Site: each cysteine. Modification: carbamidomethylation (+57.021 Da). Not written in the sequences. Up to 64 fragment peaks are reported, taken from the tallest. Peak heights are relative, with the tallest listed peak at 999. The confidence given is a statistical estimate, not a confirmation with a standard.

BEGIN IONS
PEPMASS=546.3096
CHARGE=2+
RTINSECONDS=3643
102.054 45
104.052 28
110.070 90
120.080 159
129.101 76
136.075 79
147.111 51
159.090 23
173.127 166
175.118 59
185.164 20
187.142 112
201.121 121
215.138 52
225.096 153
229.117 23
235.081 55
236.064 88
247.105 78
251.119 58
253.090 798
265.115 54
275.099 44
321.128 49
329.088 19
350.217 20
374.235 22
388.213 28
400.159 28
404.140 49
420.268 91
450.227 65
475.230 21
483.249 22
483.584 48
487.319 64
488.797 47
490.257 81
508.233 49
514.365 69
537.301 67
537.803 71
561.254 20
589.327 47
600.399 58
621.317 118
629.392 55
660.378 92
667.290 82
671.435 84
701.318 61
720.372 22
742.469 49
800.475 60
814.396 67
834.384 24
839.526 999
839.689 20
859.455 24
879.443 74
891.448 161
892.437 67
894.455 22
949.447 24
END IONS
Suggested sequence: DHPIDLLLR
Confidence in the match: secure
Not ruled out: none found
Modified residues: none | Molecular formula: C49H82N14O14 | Intensity explained: 49% | Backbone bonds with an ion: 6 of 8 | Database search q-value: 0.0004 | Source protein: SPARC-like protein 1 (SPARCL1, Q14515) | Neutral mass: 1090.605 Da | Termini: one end was not made by the enzyme | Residues the ladder does not order: none
Matched peaks:
| m/z | ion |
|---|---|
| 110.070 | H immonium |
| 175.118 | y1 |
| 201.121 | internal ID-CO |
| 225.096 | a2 |
| 229.117 | internal ID |
| 235.081 | b2-H2O |
| 253.090 | b2 |
| 420.268 | y7^2 |
| 488.797 | y8^2 |
| 514.365 | y4 |
| 537.301 | precursor-H2O^2 |
| 537.803 | precursor-H2O^2 isotope |
| 629.392 | y5 |
| 742.469 | y6 |
| 839.526 | y7 |

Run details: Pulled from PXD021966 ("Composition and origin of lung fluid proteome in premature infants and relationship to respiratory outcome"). Species of origin: Homo sapiens. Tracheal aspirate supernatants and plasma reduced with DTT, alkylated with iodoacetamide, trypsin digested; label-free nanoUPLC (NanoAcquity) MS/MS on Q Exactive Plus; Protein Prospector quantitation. The protein sample was treated with trypsin for digestion. Fragmented using HCD.